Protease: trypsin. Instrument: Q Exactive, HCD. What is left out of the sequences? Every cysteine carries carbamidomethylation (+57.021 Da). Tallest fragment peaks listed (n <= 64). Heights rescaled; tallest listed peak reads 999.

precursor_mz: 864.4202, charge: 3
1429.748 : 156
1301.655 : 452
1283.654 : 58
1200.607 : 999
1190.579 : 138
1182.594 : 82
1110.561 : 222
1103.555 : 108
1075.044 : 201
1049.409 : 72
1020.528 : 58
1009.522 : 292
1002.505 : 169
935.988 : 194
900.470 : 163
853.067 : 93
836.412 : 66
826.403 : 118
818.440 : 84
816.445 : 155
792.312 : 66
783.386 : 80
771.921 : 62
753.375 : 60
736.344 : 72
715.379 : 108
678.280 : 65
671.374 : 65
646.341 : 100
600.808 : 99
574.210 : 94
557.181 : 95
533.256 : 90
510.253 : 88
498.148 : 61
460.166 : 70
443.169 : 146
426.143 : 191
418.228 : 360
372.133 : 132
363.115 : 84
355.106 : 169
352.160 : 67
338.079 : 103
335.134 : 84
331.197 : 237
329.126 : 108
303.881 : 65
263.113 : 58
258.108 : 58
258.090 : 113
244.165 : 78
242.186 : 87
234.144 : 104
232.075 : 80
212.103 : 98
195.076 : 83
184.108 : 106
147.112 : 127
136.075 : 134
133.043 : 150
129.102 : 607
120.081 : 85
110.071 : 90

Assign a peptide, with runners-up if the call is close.
NPCAMFAAGEIKTPTGEGLLDSPSK 0.99

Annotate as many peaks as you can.
147.112	y1 +K
234.144	y2 +S
331.197	y3 +P
418.228	y4 +S
533.256	y5 +D
646.341	y6 +L
816.445	y8 +GL
1002.505	y10 +GE
1103.555	y11 +T
1200.607	y12 +P
600.808	y12++
1301.655	y13 +T
1429.748	y14 +K
715.379	y14++
771.921	y15++ +I
900.470	y18++ +AGE
935.988	y19++ +A
1009.522	y20++ +F
1075.044	y21++ +M
1110.561	y22++ +A
1190.579	y23++ +C
826.403	y24+++ +P
212.103	b2 +NP
372.133	b3 +C
443.169	b4 +A
574.210	b5 +M
792.312	b7 +FA
1049.409	b10 +AGE
129.102	y1-H2O
1182.594	y12-H2O
1283.654	y13-H2O
195.076	b2-NH3
355.106	b3-NH3
426.143	b4-NH3
557.181	b5-NH3
736.344	b14-NH3++
184.108	a2
232.075	internal-CA
242.186	internal-IK
258.090	internal-PC
258.108	internal-AGE
329.126	internal-PCA
363.115	internal-CAM
460.166	internal-PCAM
120.081	Imm-F
133.043	Imm-C(cam)